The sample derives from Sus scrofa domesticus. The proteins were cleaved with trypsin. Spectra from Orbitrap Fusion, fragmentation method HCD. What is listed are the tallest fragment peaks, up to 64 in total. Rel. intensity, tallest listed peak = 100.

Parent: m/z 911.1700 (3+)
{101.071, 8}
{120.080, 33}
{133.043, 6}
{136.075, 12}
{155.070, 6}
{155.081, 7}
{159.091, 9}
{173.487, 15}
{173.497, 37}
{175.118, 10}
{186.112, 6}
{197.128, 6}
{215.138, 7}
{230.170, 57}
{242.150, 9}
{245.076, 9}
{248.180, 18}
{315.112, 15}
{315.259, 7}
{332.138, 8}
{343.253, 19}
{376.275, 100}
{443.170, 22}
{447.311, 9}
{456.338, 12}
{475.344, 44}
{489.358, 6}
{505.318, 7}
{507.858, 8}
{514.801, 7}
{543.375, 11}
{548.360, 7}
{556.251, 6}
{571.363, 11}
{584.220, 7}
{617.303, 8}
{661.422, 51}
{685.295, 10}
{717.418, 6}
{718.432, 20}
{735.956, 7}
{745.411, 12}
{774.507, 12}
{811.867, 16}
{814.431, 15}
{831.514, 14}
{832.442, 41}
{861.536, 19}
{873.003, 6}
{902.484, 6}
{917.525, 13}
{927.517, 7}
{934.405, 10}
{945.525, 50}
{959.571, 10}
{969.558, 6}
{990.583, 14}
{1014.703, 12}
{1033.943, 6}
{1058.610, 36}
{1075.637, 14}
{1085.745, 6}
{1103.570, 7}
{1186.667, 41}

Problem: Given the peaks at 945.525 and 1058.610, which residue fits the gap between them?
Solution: Observed difference: 113.085. Matching residue: leucine or isoleucine (L/I). Residue mass: 113.084.

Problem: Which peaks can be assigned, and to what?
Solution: 101.071 is immonium Q; 133.043 is immonium C(cam); 155.081 is internal PG; 159.091 is immonium W; 230.170 is intact tag; 242.150 is internal LQ; 315.112 is internal PGC[+57.0215]; 315.259 is a1; 343.253 is b1; 376.275 is y1; 443.170 is internal QPGC[+57.0215]; 456.338 is b2; 475.344 is y2; 556.251 is internal PGC[+57.0215]QL; 661.422 is y3; 685.295 is internal PGC[+57.0215]QLE; 717.418 is a4; 745.411 is b4; 774.507 is y4; 814.431 is b5-18; 832.442 is b5; 861.536 is y5; 917.525 is a6; 927.517 is b6-18; 945.525 is b6; 990.583 is y6; 1058.610 is b7; 1186.667 is b8

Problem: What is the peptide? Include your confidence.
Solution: [+229.1629]-LLC[+57.0215]ESLLQPGC[+57.0215]QLESLWVK[+229.1629] (99%)

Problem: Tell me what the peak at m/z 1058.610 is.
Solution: m/z 1058.610 is labelled b7, which refers to the first 7 residues (LLCESLL), charge 1+.

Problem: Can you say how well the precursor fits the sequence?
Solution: The expected m/z is 911.1691, making the error +1.0 ppm.

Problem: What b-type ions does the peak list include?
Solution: b1, b2, b4, b5, b6, b7 and b8.

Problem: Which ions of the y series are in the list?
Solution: y1, y2, y3, y4, y5 and y6.